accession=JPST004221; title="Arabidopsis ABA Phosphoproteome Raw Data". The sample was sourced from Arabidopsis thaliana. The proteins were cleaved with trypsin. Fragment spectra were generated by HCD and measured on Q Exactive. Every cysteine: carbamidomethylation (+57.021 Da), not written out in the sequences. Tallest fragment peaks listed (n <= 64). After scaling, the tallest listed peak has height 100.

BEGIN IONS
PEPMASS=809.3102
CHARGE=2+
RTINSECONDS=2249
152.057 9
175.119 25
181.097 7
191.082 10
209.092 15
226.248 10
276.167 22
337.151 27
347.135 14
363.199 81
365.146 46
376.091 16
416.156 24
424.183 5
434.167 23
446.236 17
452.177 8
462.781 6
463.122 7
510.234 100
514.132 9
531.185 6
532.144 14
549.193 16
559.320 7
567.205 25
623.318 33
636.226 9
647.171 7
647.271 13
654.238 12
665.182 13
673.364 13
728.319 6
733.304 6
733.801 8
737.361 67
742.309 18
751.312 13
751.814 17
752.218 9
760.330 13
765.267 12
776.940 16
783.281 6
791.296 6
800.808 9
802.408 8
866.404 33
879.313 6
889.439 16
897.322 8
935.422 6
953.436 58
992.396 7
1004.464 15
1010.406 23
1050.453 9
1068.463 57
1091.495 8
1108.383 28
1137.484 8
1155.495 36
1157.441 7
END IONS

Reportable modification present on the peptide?
Yes, this peptide carries cyclisation to pyroglutamate on the N-terminus, phosphorylation on S3 and oxidation on M11.

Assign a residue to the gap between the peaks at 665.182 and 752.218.
The interval measures 87.036 and matches serine (S), residue mass 87.032.

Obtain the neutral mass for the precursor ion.
1616.606 Da, from (m/z − 1.00728) × 2.

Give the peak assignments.
175.119,y(1)
276.167,y(2)
363.199,y(3)
510.234,y(4)
623.318,y(5)
737.361,y(6)
866.404,y(7)
953.436,y(8)
1068.463,y(9)
1155.495,y(10)
209.092,b(2)
376.091,b(3)
463.122,b(4)
665.182,b(6)
752.218,b(7)
1108.383,b(10)
446.236,y(4)-CH4SO
559.320,y(5)-CH4SO
673.364,y(6)-CH4SO
802.408,y(7)-CH4SO
889.439,y(8)-CH4SO
935.422,y(8)-H2O
1004.464,y(9)-CH4SO
1050.453,y(9)-H2O
1091.495,y(10)-CH4SO
1137.484,y(10)-H2O
191.082,b(2)-H2O
365.146,b(4)-H3PO4
452.177,b(5)-H3PO4
532.144,b(5)-H2O
567.205,b(6)-H3PO4
647.171,b(6)-H2O
654.238,b(7)-H3PO4
783.281,b(8)-H3PO4
897.322,b(9)-H3PO4
1010.406,b(10)-H3PO4
1157.441,b(11)-H3PO4
181.097,a(2)

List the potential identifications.
[Gln->pyro-Glu]-QPS[Phospho]SSDSENIM[Oxidation]STR
How sure: 0.95
Other candidates: [Gln->pyro-Glu]-QPSS[Phospho]SDSENIM[Oxidation]STR (confidence 0.05)
Same sequence; the site is what is uncertain.

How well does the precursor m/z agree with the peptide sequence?
Error in ppm: +2.0 (calculated m/z 809.3085).

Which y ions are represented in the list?
y1, y2, y3, y4, y5, y6, y7, y8, y9 and y10.